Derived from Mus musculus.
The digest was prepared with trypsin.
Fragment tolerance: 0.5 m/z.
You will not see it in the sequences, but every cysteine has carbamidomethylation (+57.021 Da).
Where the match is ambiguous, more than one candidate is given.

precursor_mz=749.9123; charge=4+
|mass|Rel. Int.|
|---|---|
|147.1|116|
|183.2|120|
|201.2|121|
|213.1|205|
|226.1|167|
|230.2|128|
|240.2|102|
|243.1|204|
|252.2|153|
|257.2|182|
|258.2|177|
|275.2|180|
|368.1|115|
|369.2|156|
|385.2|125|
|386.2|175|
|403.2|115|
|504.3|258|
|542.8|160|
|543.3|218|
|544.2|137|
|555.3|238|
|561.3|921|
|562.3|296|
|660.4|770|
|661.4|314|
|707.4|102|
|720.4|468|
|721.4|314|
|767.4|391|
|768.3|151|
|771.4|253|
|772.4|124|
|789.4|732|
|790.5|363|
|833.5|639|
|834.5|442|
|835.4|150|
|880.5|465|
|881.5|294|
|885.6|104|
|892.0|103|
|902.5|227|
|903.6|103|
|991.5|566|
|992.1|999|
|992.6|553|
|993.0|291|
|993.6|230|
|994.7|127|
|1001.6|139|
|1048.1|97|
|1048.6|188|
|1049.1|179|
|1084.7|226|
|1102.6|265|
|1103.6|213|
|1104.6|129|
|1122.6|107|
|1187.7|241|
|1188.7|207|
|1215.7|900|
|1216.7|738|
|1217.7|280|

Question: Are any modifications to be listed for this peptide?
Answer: No, nothing to report.

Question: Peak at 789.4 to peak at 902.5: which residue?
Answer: A gap of 113.1 fits leucine or isoleucine (L/I), residue mass 113.1.

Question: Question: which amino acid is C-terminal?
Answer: Lysine (K).

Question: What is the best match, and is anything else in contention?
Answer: SLRTFDLPATIPKLDTPDLLEVGTQQK (99%)

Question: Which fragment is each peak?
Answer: 147.1 [y1+], 183.2 [b2-H2O+], 201.2 [b2+], 257.2 [y2-H2O+], 275.2 [y2+], 385.2 [y3-H2O+], 386.2 [y3-NH3+], 403.2 [y3+], 504.3 [y4+], 543.3 [y5-H2O+], 561.3 [y5+], 562.3 [y5+ M+1], 660.4 [y6+], 661.4 [y6+ M+1], 720.4 [b6+], 771.4 [y7-H2O+], 789.4 [y7+], 790.5 [y7+ M+1], 833.5 [b7+], 834.5 [b7+ M+1], 885.6 [b16++ or y8-NH3+], 902.5 [y8+], 903.6 [y8+ M+1], 991.5 [b18++], 1001.6 [b9+], 1048.1 [b19++], 1084.7 [b10-H2O+], 1102.6 [b10+], 1103.6 [b10+ M+1], 1187.7 [a11+ or y22-H2O++], 1215.7 [b11+], 1216.7 [b11+ M+1]

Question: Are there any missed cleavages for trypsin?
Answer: missed=2; after R3 and K13.